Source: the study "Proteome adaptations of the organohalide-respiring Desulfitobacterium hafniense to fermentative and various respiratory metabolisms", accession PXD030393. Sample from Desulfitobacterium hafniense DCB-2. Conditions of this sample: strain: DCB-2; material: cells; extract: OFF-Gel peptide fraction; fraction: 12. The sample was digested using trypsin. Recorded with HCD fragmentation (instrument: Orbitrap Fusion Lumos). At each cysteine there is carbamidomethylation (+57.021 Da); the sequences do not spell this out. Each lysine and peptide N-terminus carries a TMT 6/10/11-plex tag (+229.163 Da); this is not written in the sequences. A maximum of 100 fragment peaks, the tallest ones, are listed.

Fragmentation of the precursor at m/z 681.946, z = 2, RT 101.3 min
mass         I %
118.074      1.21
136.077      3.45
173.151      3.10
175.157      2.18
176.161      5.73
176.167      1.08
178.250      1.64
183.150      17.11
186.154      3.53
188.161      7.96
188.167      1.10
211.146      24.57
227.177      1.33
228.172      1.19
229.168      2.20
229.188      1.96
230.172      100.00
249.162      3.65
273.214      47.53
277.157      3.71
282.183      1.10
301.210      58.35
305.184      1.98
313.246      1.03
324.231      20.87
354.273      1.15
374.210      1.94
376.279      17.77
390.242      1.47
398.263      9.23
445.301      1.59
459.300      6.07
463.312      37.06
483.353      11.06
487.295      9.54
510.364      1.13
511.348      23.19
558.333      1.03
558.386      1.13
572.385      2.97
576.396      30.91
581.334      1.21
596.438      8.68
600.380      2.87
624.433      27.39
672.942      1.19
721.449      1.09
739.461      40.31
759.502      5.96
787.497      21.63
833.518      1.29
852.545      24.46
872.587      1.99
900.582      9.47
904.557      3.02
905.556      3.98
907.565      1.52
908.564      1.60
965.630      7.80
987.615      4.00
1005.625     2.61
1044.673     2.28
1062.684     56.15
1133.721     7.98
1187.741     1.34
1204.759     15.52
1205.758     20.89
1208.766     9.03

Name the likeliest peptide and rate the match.
APLLYLSK
Assignment confidence: 0.99

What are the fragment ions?
376.279 [y1] | 463.312 [y2] | 576.396 [y3] | 739.461 [y4] | 852.545 [y5] | 965.630 [y6] | 1062.684 [y7] | 301.210 [b1] | 398.263 [b2] | 511.348 [b3] | 624.433 [b4] | 787.497 [b5] | 900.582 [b6] | 987.615 [b7] | 445.301 [y2-H2O] | 558.386 [y3-H2O] | 721.449 [y4-H2O] | 1044.673 [y7-H2O] | 273.214 [a1] | 483.353 [a3] | 596.438 [a4] | 759.502 [a5] | 872.587 [a6] | 672.942 [p-H2O++] | 183.150 [int(PL-CO)] | 211.146 [int(PL)] | 227.177 [int(LL)] | 249.162 [int(LY-CO)] | 277.157 [int(LY)] | 324.231 [int(PLL)] | 390.242 [int(LLY)] | 487.295 [int(PLLY)] | 600.380 [int(PLLYL)] | 136.077 [immonium Y] | 230.172 [whole tag]

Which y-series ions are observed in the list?
y1, y2, y3, y4, y5, y6 and y7.

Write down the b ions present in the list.
b1, b2, b3, b4, b5, b6 and b7.

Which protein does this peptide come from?
7-cyano-7-deazaguanine synthase (queC, B8G1I4), residues 159 to 166.

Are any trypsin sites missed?
Zero missed sites.